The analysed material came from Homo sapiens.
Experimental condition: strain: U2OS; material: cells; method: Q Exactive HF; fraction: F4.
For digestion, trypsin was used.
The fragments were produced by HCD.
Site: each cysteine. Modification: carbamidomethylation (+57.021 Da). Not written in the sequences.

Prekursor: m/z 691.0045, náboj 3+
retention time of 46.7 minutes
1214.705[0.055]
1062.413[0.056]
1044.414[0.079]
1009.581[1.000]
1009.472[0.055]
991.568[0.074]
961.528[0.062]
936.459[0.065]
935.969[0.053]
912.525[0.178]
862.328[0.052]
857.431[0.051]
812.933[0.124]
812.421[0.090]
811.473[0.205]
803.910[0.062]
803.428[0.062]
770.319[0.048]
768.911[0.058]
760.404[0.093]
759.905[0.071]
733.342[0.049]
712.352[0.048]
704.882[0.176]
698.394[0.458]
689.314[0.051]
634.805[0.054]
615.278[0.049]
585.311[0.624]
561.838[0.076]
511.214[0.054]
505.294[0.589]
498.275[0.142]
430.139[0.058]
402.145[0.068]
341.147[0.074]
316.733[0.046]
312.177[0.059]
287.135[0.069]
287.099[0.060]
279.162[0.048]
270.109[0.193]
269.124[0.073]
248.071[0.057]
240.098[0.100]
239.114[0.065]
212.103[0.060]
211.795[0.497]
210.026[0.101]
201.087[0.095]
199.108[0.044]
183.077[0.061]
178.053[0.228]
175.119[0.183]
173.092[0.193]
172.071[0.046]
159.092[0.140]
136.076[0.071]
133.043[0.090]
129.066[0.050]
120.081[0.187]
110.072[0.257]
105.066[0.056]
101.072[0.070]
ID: EASCSQDGNLPTLISSVHR, confident
Chemical formula: C84H139N27O32S
Explained intensity: 67%
Bond coverage: 13 of 18
Protein match: Sterile alpha motif domain-containing protein 11 (SAMD11, Q96NU1)
Organism: Homo sapiens
Fragment matches: imm Q = 101.072; imm H = 110.072; imm C(cam) = 133.043; internal-GN = 172.071; a2 = 173.092; y1 = 175.119; b2-H2O = 183.077; internal-PT = 199.108; b2 = 201.087; internal-SC = 248.071; b3-H2O = 270.109; internal-DGN = 287.099; y2 = 312.177; b4-H2O = 430.139; y4 = 498.275; y9^2 = 505.294; y10^2 = 561.838; y5 = 585.311; y6 = 698.394; y13^2 = 704.882; y14-H2O^2 = 759.905; y14-NH3^2 = 760.404; y14^2 = 768.911; y15-H2O^2 = 803.428; y15-NH3^2 = 803.910; y7 = 811.473; y15^2 = 812.421; y8 = 912.525; y17^2 = 935.969; y9-H2O = 991.568; y9 = 1009.581; b10-H2O = 1044.414; b10 = 1062.413